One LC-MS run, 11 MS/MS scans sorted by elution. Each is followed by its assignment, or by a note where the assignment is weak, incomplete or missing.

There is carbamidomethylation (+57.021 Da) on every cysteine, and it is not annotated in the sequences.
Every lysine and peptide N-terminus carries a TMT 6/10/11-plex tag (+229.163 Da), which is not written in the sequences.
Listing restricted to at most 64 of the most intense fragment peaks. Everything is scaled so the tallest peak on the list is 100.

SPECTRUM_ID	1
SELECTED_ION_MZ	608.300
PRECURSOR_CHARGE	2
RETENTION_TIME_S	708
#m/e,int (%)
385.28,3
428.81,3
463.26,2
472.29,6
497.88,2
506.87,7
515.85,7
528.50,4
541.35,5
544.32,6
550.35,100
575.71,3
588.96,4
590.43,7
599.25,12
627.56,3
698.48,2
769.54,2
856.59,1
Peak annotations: b9-H3PO4++ 506.87, b3 528.50, y7-H3PO4 590.43, precursor-H2O++ 599.25, b4 627.56, b5 698.48, b6 769.54, b7 856.59
Matches:
1) RAAVAASS(ph)SS: 45%
2) RAAVAASSS(ph)S: 25%
3) RAAVAASSSS(ph): 25%
Protein match: Large ribosomal subunit protein eL37 (RPL37, P61927); Location: 88-97

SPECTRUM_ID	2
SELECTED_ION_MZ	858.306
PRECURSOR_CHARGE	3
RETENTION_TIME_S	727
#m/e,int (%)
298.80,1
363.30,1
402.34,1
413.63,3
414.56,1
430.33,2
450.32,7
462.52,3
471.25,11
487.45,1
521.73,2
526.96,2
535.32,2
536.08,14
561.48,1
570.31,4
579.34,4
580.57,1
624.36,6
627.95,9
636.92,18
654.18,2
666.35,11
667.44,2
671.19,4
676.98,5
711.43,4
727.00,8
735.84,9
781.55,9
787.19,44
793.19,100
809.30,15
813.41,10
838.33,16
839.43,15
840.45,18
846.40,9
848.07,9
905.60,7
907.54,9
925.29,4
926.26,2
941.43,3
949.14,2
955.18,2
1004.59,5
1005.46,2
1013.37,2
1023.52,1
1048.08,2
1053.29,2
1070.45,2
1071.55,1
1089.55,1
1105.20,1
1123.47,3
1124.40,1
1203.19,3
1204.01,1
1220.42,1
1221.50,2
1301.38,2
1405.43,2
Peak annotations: b2 430.33, y4 450.32, b7++ 471.25, b8++ 536.08, b9-H3PO4++ 570.31, y5 579.34, b4 624.36, b10-H3PO4++ 627.95, y6 666.35, y6 isotope 667.44, b11-H3PO4++ 671.19, b10++ 676.98, b5 711.43, b12-H3PO4++ 735.84, y7 781.55, b13++ 813.41, b14-H3PO4++ 848.07, b15-H3PO4++ 905.60, y9-H3PO4 907.54, b7 941.43, b17-H3PO4++ 1013.37, b8 1070.45, b8 isotope 1071.55, y11-H3PO4 1123.47, y11-H3PO4 isotope 1124.40, y11 1221.50
Matches:
1) AEGHSDDES(ph)DSEGS(ph)DSESTSR: 90%
2) AEGHSDDESDS(ph)EGS(ph)DSESTSR: 5%
Protein match: Serine/threonine-protein kinase 26 (STK26, Q9P289); Location: 296-316

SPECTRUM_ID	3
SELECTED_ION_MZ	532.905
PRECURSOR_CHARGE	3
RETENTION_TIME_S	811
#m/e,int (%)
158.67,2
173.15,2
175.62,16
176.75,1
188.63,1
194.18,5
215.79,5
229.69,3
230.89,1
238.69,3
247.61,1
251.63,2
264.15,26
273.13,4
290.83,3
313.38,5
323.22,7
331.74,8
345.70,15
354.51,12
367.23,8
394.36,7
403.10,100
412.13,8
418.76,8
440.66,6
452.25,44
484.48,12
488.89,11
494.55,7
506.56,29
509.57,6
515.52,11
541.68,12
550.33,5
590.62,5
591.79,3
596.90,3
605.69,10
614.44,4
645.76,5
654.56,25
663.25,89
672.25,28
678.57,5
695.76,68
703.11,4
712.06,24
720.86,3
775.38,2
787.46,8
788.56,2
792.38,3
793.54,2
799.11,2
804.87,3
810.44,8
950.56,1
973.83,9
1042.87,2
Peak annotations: y1 175.62, b3-H3PO4++ 264.15, b5-H3PO4++ 403.10, b2-NH3 440.66, b6-H3PO4++ 484.48, y4-NH3 515.52, b7-H3PO4++ 541.68, b7++ 590.62, b8-H3PO4++ 605.69, b8-H2O++ 645.76, b8++ 654.56, b9-H3PO4++ 663.25, y5 695.76, b9++ 712.06, b5-H3PO4 804.87, y7 973.83, y8-H3PO4 1042.87
Matches:
1) RAS(ph)YDYNQDR: 95%
Protein match: Msx2-interacting protein (SPEN, Q96T58); Location: 621-630

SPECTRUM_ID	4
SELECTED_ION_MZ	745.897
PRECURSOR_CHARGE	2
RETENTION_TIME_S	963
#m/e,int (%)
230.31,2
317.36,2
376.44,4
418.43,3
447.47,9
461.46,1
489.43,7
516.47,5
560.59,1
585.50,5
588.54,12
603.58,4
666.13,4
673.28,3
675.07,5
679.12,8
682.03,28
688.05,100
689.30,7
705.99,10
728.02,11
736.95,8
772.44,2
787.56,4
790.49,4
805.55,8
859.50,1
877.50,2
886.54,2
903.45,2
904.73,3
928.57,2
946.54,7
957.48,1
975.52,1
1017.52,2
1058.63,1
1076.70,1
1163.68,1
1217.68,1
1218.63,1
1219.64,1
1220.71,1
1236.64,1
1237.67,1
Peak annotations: b1 317.36, y1 376.44, b2 418.43, y2 447.47, a3 461.46, b3 489.43, y3-H3PO4 516.47, b4 588.54, y4-H3PO4 603.58, precursor-H2O++ 736.95, b6-H2O 772.44, b6 790.49, y6-H3PO4 805.55, b7 877.50, y6 903.45, y7-H3PO4 904.73, b8-H3PO4 946.54, y9-H3PO4 1076.70
Matches:
1) STAVTTSS(ph)AK: 80%
2) STAVTTS(ph)SAK: 20%
Protein match: RNA-binding protein Raly (RALY, Q9UKM9); Location: 170-179

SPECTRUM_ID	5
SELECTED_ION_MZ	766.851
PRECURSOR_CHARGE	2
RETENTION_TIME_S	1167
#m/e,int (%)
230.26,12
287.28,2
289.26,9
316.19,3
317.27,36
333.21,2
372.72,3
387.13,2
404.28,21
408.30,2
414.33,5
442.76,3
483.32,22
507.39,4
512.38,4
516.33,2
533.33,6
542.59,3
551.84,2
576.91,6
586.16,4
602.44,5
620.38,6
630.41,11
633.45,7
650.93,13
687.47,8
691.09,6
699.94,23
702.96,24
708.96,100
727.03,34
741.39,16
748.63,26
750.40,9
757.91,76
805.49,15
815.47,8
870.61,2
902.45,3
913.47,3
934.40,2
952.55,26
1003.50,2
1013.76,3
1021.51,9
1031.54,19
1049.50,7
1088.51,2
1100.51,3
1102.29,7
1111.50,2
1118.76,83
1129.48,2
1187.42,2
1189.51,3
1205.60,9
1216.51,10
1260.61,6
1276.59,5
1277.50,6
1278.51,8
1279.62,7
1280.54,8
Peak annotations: a1 289.26, y3-NH3 316.19, b1 317.27, y3 333.21, y4 404.28, b2 414.33, b3-H3PO4 483.32, y5-NH3 516.33, y5 533.33, y6-H2O 602.44, y6 620.38, b4-H3PO4 630.41, b5-H3PO4 687.47, precursor-H2O++ 757.91, y9 805.49, b7-H3PO4 815.47, b8-H3PO4 902.45, b7 913.47, y10 952.55, y11-H3PO4 1021.51, b9-H3PO4 1031.54, b9-H2O 1111.50, y12-H3PO4 1118.76, b9 1129.48, b11-H3PO4 1189.51, y12 1216.51, b12-H3PO4 1260.61
Matches:
1) SPS(ph)FGGASEASAR: 99%
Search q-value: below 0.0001; Protein match: Trafficking protein particle complex subunit 12 (TRAPPC12, Q8WVT3); Location: 182-194

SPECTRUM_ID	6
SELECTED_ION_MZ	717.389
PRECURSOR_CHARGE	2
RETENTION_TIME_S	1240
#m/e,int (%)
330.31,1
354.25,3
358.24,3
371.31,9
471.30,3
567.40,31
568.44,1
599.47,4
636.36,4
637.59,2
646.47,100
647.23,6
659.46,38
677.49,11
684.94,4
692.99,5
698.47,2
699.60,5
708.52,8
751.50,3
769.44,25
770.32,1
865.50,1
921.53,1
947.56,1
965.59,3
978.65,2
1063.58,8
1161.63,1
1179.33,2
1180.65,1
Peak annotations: a1 330.31, y3-NH3 354.25, b1 358.24, y3 371.31, b2 471.30, y5 567.40, y5 isotope 568.44, b3 599.47, y6-H3PO4 636.36, precursor-H2O++ 708.52, b5-H3PO4 769.44, b5-H3PO4 isotope 770.32, y8-H3PO4 865.50, b7-H3PO4 965.59, y9-H3PO4 978.65, b7 1063.58, b9-H3PO4 1161.63
Matches:
1) QIQTS(ph)PVPVR: 90%
2) QIQT(ph)SPVPVR: 5%
Protein match: Serine/threonine-protein kinase LATS2 (LATS2, Q9NRM7); Location: 572-581

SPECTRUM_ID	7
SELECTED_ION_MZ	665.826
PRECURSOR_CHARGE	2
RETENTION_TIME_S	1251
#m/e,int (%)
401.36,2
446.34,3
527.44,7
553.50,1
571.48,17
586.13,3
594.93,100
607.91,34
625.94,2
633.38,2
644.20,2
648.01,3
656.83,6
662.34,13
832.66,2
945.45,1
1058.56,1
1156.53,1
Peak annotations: y3 401.36, b2 446.34, y5-H3PO4 571.48, precursor-H2O++ 656.83, b4 662.34, b6-H3PO4 832.66, b7-H3PO4 945.45, b8-H3PO4 1058.56, b8 1156.53
Matches:
1) SETDTS(ph)LIR: 85%
2) SETDT(ph)SLIR: 15%
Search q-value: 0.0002; Protein match: T-complex protein 1 subunit zeta (CCT6A, P40227); Location: 200-208

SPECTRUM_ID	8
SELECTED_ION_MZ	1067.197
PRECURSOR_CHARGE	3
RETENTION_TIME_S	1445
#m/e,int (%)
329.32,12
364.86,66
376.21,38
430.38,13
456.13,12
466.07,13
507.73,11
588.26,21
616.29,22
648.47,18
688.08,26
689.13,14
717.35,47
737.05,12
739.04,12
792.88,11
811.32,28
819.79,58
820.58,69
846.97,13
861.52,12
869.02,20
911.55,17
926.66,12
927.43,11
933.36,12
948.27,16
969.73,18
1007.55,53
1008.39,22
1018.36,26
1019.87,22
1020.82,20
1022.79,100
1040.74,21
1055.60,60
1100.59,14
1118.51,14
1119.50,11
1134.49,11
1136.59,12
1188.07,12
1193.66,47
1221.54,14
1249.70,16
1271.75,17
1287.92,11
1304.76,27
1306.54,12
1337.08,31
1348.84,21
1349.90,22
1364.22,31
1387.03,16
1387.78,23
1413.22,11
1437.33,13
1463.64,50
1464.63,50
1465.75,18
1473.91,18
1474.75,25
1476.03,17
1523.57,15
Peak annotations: b1 329.32, y4++ 364.86, y1 376.21, b2 430.38, b4 588.26, b5 717.35, y12++ 737.05, y14-H3PO4++ 819.79, b7 861.52, y14++ 869.02, y7-H3PO4 911.55, y15++ 926.66, b8 948.27, b10-H2O 1118.51, b10-H2O isotope 1119.50, b10 1136.59, b11 1249.70, y23++ 1306.54, y25-H3PO4++ 1337.08, b12 or y24-NH3++ 1348.84, b13 1463.64, b13 isotope 1464.63
Matches:
1) VTGTEGSSSTLVDYTSTSSTGGS(ph)PVRK: 70%
2) VTGTEGSSSTLVDYTS(ph)TSSTGGSPVRK: 10%
3) VTGTEGSSSTLVDYTSTSS(ph)TGGSPVRK: 5%
4) VTGTEGSSSTLVDYTSTS(ph)STGGSPVRK: 5%
Protein match: E3 ubiquitin-protein ligase RBBP6 (RBBP6, Q7Z6E9); Location: 1255-1281

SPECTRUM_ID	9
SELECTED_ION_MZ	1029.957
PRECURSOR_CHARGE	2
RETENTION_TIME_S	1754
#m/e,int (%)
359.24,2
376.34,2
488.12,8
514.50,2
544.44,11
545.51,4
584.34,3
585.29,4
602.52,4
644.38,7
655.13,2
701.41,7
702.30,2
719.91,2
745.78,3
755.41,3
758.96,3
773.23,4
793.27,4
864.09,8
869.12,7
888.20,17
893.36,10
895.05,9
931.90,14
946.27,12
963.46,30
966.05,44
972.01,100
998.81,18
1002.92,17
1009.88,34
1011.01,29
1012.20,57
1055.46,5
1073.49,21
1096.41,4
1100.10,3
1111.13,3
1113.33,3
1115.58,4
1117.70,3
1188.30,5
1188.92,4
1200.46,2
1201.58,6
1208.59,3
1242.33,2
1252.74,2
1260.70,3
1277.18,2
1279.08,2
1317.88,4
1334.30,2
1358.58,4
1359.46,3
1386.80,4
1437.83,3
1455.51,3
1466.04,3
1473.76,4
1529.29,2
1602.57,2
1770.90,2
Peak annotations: b1 359.24, b2 488.12, y5-H2O 584.34, y5-NH3 585.29, y5 602.52, b4-H3PO4 644.38, y6 701.41, y6 isotope 702.30, b5-H3PO4 773.23, b6-H3PO4 888.20, y9-H2O 1055.46, y9 1073.49, b9-H3PO4 1260.70, b9 1358.58, y13-H3PO4 1473.76, y14-H3PO4 1602.57
Matches:
1) EESS(ph)EDENEVSNILR: 55%
2) EES(ph)SEDENEVSNILR: 35%
Protein match: OTU domain-containing protein 4 (OTUD4, Q01804); Location: 1021-1035

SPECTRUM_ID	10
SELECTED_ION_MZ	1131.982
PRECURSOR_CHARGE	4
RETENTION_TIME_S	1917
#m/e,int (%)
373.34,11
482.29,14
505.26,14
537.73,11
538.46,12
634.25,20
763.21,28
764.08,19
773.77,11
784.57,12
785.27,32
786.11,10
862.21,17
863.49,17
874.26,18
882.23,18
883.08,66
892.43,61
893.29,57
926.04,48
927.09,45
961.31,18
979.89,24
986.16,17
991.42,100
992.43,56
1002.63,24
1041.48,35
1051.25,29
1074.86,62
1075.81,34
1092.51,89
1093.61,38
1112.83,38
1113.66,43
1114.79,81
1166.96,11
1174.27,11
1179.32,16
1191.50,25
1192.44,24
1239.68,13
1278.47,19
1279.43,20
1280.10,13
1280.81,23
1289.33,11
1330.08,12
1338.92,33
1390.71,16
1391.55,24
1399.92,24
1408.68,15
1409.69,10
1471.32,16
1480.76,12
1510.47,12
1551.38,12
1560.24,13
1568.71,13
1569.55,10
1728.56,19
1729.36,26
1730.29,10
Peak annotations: y4 505.26, y5 634.25, y6 763.21, b6 862.21, y7-H2O 874.26, y7 892.43, y16++ 926.04, y8 991.42, y8 isotope 992.43, b8 1092.51, b8 isotope 1093.61, b20-H3PO4++ 1174.27, y10 1191.50, y10 isotope 1192.44, y11 1278.47, b22-H3PO4++ 1289.33, y12 1391.55, b11 1408.68, b11 isotope 1409.69, b25++ or y27-H3PO4++ 1510.47, b12 1568.71, b12 isotope 1569.55, b13 1728.56
Matches:
1) LSSSEETESTQCCPGS(ph)PVAQTESPCDLSSIVEEENTDR: 65%
2) LSSSEETESTQCCPGSPVAQTES(ph)PCDLSSIVEEENTDR: 20%
Protein match: A-kinase anchor protein 13 (AKAP13, Q12802); Location: 330-367

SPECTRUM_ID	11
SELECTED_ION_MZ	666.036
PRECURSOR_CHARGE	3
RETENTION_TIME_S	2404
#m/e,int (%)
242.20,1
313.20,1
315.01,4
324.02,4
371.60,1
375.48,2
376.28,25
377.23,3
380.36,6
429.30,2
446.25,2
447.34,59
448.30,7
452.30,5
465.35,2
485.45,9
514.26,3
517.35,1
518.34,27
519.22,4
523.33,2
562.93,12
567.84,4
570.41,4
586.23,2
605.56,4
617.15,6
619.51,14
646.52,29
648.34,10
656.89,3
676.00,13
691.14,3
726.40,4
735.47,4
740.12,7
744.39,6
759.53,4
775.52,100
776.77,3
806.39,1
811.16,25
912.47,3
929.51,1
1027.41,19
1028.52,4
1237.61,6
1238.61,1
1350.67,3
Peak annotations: y1 376.28, y1 isotope 377.23, y5++ 380.36, b2-H2O 446.25, y2 447.34, y2 isotope 448.30, y7++ 485.45, y3 518.34, y3 isotope 519.22, b8++ 562.93, b9-H3PO4++ 570.41, b9++ 619.51, y4 or b4-H3PO4 646.52, b10++ 676.00, b11-H3PO4++ 691.14, b11++ 740.12, b4 744.39, y5 759.53, b12++ 775.52, b13++ 811.16, b6 912.47, b7-H3PO4 929.51, b7 1027.41, b7 isotope 1028.52, b9 1237.61, b9 isotope 1238.61, b10 1350.67
Matches:
1) SFS(ph)LPADPILQAAK: 65%
2) S(ph)FSLPADPILQAAK: 35%
Protein match: Protein phosphatase 1 regulatory subunit 3G (PPP1R3G, B7ZBB8); Location: 84-97

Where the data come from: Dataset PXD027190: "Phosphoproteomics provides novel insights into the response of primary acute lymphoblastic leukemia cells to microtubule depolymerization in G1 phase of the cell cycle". Sample species: Homo sapiens. The study asks which protein expression and phosphorylation changes follow microtubule depolymerization by vincristine in G1-phase primary acute lymphoblastic leukemia cells. Elutriated G1 cells were treated with vehicle or vincristine for 12 h, with or without palbociclib pretreatment to block death induction, in biological triplicate and measured by TMT-multiplexed phosphoproteomics and total proteomics. Sample details: strain: ALL-5 primary acute lymphoblastic leukemia cells; material: cells (G1 phase, elutriated); health: acute lymphoblastic leukemia; medium: Iscove's Modified Dulbecco's Medium with supplements; extract: phosphopeptide enriched (TiO2 and Fe-NTA). Enzymatic digestion was performed using trypsin. The instrument was Orbitrap Fusion Lumos. Fragment masses are of low resolution, good to about 0.5 m/z.